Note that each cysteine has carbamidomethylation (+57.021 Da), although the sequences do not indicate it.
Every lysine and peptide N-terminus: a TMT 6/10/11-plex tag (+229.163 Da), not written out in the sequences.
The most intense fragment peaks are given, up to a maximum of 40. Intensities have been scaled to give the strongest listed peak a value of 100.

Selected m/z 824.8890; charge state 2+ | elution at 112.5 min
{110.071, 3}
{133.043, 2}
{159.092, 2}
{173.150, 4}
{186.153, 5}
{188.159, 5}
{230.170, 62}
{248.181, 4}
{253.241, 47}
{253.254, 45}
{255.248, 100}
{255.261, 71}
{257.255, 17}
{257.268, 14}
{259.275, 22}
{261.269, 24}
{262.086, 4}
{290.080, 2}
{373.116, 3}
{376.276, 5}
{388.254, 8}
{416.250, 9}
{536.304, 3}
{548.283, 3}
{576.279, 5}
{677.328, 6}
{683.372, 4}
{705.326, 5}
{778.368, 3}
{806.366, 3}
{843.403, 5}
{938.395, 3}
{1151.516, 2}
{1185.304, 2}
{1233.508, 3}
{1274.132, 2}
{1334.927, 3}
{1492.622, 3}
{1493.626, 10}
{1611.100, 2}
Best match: WCETCFCK 90%
Elemental formula: C66[13C]8H111N15[15N]2O19S3 | Monoisotopic mass: 1647.7613 Da | Share of listed intensity explained: 24% | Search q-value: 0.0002 | Taxon: Mytilus galloprovincialis | Neutral mass: 1647.763 Da | Order taken from the database: none
Fragment matches: 133.043 -> imm C(cam); 159.092 -> imm W; 230.170 -> whole tag; 376.276 -> y1; 388.254 -> a1; 416.250 -> b1; 536.304 -> y2; 548.283 -> a2; 576.279 -> b2; 677.328 -> a3; 683.372 -> y3; 705.326 -> b3; 778.368 -> a4; 806.366 -> b4; 843.403 -> y4; 1233.508 -> y7

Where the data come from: Sample source (organism): Mytilus galloprovincialis. The digest was prepared with trypsin. The spectra were recorded on LTQ Orbitrap Elite.